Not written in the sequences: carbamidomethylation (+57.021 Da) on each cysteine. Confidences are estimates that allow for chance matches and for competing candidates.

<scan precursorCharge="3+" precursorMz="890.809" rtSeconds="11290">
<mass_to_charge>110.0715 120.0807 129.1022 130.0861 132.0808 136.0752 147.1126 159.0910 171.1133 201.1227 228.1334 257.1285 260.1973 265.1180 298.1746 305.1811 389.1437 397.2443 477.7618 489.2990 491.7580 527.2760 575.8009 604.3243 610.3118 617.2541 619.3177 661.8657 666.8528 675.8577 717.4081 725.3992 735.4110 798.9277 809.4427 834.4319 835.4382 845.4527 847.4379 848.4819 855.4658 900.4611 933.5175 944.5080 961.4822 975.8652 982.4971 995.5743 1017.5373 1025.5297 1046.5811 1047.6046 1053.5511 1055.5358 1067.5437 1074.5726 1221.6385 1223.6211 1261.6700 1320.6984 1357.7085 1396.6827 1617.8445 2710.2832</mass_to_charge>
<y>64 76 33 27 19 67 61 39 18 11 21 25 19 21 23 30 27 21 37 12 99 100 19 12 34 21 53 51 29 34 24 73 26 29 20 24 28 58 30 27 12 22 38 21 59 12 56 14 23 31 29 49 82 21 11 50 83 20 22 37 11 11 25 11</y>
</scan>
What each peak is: y1 +K 147.1126, y3 +GT 305.1811, y5 +AI 489.2990, y6 +D 604.3243, y7 +I 717.4081, y9 +DE 961.4822, y10 +I 1074.5726, y11 +F 1221.6385, y12 +V 1320.6984, y15 +PSI 1617.8445, y15^2 809.4427, b7 845.4527, b8 +H 982.4971, b8^2 491.7580, b9 +A 1053.5511, b9^2 527.2760, b10^2 +P 575.8009, b11^2 +S 619.3177, b12^2 +I 675.8577, b13^2 +V 725.3992, b14^2 +F 798.9277, b15^2 +I 855.4658, y1-H2O 129.1022, y1-NH3 130.0861, y4-NH3^2 201.1227, b11-H2O^2 610.3118, b12-H2O^2 666.8528, b18-NH3^2 1025.5297, internal VA 171.1133, internal PSI 298.1746, internal PSIV 397.2443, immonium H 110.0715, immonium F 120.0807
Best candidate: LFRVAEEHAPSIVFIDEIDAIGTK
Match probability: 99%
Alternative assignments: nothing close
Monoisotopic mass: 2669.4065 Da | Cleavages seen: 14 of 23 | Species: Homo sapiens | Neutral mass: 2669.405 Da | Residues whose order the peaks leave open: L1-E7, D16-E17, A20-I21, G22-T23

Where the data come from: The sample under study is from Homo sapiens. The sample: method: Q Exactive, LC-MS/MS. Peptides were fragmented with HCD.